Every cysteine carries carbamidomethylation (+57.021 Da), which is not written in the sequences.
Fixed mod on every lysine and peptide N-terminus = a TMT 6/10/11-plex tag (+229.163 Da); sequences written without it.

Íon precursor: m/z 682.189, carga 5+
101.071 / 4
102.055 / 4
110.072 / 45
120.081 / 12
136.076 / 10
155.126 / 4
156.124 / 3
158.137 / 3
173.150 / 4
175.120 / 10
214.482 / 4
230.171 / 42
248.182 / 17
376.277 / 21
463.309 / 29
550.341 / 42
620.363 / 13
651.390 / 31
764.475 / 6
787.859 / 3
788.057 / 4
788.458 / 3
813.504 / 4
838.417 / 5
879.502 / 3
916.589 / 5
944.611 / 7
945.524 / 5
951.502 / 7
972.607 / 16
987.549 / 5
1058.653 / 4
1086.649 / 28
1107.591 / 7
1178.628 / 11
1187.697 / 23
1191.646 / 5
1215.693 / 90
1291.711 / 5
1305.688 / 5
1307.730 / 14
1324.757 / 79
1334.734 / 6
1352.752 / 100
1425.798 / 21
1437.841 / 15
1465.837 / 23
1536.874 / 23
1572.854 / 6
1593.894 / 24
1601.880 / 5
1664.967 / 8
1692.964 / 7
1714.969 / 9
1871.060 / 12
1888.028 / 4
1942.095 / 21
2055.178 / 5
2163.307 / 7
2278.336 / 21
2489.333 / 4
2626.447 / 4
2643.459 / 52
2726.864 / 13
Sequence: FKTHNEHLAGVLKDYSDITSSK
Estimated probability: 99%
Not ruled out: none found
PTMs: only the fixed ones | Theoretical neutral mass: 3405.9068 Da | Matched intensity: 81% | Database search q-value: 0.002 | Protein: Transcription initiation factor IIE subunit beta (GTF2E2, P29084) | Protein positions: 270-291
Interpreted peaks: 1352.752 b7, 1215.693 b6, 1324.757 a7, 2643.459 b17, 110.072 H immonium, 230.171 intact tag, 550.341 y3, 651.390 y4, 463.309 y2, 1086.649 b5, 1593.894 b10, 1465.837 b8, 1536.874 b9, 1187.697 a6, 376.277 y1, 1942.095 y14, 2278.336 b14, 972.607 b4, 1437.841 a8, 1871.060 y13, 120.081 F immonium, 136.076 Y immonium, 1714.969 y11, 1664.967 a11, 1692.964 b11, 2163.307 b13, 944.611 a4, 1334.734 b7-H2O, 764.475 y5, 2055.178 y15, 1601.880 y10, 2626.447 b17-NH3, 1058.653 a5, 102.055 E immonium, 879.502 y6

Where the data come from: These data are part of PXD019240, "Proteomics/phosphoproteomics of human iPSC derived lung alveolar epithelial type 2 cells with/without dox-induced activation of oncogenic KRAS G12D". The sample is from Homo sapiens. Digestion was done with trypsin. Acquisition instrument: Q Exactive HF-X. Fragments with a clear isotope pattern were recalculated as singly charged ions.